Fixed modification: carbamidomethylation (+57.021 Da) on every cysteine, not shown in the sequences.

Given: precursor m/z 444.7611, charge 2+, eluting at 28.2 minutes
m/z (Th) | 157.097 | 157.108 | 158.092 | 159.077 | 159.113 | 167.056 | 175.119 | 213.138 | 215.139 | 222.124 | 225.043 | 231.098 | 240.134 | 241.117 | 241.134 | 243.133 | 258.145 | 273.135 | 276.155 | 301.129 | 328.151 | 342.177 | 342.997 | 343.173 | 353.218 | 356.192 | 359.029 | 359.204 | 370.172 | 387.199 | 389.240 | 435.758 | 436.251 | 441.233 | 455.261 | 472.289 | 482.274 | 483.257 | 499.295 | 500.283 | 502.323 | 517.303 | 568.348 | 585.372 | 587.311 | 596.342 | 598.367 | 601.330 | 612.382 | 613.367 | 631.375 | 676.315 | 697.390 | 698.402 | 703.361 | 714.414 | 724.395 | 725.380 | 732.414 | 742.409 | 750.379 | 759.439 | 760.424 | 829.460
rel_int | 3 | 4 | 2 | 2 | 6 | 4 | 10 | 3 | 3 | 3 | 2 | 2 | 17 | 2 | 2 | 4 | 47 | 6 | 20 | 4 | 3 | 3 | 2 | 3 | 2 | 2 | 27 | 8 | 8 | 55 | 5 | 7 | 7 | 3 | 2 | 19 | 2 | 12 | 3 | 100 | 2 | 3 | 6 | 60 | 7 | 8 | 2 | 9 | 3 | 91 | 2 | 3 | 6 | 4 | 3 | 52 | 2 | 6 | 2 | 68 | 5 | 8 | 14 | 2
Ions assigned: int. EL-CO (215.139), int. TE (231.098), int. EL (243.133), y2-H2O+ (258.145), y2+ (276.155), a3+ (359.204), b3-NH3+ (370.172), b3+ (387.199), y3+ (389.240), prec-H2O++ (435.758), prec-NH3++ (436.251), a4+ (472.289), b4-H2O+ (482.274), b4-NH3+ (483.257), b4+ (500.283), y4+ (502.323), a5+ (585.372), b5-NH3+ (596.342), b5+ (613.367), a6+ (714.414), b6-H2O+ (724.395), b6-NH3+ (725.380), y6+ (732.414), b6+ (742.409)
Best hit: RTELLEK (99%)
Modifications: none | Molecular formula: C38H69N11O13 | Theoretical neutral mass: 887.5076 Da | Error: +0.0 ppm | Bond coverage: 5 of 6 | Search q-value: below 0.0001 | Neutral mass: 887.508 Da | Residues the ladder does not order: T2-E3

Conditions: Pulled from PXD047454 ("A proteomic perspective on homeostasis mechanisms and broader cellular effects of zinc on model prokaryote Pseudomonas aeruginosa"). The specimen is from Pseudomonas aeruginosa PAO1. Sample conditions: material: cells; medium: M9 minimal medium; time: 16 h (mid-log phase). Protein digestion was performed with trypsin. Spectrometer: Q Exactive.